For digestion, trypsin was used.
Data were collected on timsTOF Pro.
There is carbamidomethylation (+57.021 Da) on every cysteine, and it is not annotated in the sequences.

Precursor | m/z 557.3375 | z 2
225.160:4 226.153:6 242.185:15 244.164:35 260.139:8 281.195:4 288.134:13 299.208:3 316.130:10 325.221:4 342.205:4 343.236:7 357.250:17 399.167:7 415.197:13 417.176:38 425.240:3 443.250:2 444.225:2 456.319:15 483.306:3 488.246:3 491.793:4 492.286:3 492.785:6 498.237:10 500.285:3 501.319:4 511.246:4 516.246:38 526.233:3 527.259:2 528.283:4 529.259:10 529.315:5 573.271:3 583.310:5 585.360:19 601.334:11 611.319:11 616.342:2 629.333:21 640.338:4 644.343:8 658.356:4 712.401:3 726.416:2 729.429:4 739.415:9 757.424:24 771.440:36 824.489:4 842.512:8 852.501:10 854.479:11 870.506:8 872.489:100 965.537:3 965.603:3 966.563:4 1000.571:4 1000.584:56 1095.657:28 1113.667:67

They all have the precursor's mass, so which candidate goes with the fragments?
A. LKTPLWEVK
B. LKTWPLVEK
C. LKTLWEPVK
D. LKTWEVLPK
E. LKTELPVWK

Option D. The counts of b and y ions that match are 5 for A, 7 for B, 7 for C, 13 for D and 7 for E.

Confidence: 99%
Interpreted peaks: 872.49 is y7 | 1113.67 is prec | 1000.58 is y8 | 516.25 is TWEV internal | 417.18 is TWE internal | 771.44 is y6 | 244.16 is y2 | 757.42 is b6 | 585.36 is y5 | 357.25 is y3 | 456.32 is y4 | 242.19 is b2 | 415.20 is WEV internal | 288.13 is TW internal | 854.48 is y7-18 | 852.50 is b7-18 | 316.13 is WE internal | 739.42 is b6-18 | 260.14 is TW-28 internal | 842.51 is a7 | 870.51 is b7 | 399.17 is TWE-18 internal | 343.24 is b3 | 226.15 is y2-18 | 529.32 is b4 | 658.36 is b5 | 325.22 is b3-18 | 528.28 is WEVL internal | 491.79 is y8-18^2 | 225.16 is b2-17 | 501.32 is a4 | 729.43 is a6 | 342.21 is EVL internal | 492.29 is y8-17^2